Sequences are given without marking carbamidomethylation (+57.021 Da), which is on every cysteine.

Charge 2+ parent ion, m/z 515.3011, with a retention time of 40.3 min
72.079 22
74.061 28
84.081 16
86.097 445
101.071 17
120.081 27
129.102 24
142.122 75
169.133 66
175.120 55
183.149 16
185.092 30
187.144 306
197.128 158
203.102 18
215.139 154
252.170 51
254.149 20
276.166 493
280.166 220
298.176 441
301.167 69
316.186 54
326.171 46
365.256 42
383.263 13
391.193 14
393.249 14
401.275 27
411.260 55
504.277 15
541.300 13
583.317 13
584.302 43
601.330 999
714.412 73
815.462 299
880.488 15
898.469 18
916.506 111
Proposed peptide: ITTIPLDTR, probability 0.99
Modifications: none | Molecular formula: C45H80N12O15 | Calculated mass: 1028.5866 Da | Error: +1.0 ppm | Share of listed intensity explained: 85% | Backbone bonds with an ion: 8 of 8 | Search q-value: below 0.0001 | Taxon: Sordaria macrospora | Neutral mass: 1028.588 Da
What each peak is: imm. T 74.06; imm. L/I 86.10; y1 175.12; int TT-H2O 185.09; a2 187.14; b2-H2O 197.13; int TT 203.10; b2 215.14; y2 276.17; b3-H2O 298.18; y5++ 301.17; b3 316.19; int PLD 326.17; y3 391.19; b4-H2O 411.26; y4 504.28; y5-H2O 583.32; y5-NH3 584.30; y5 601.33; y6 714.41; y7 815.46; y8 916.51

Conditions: Organism(s): Sordaria macrospora. Experimental condition: strain: R19027 (wild type); genotype: wild type; genome: PRJNA391581; material: mycelium; time: 7 days; medium: BMM liquid medium; method: trypsin digestion, pH 8. Proteins were proteolysed with trypsin.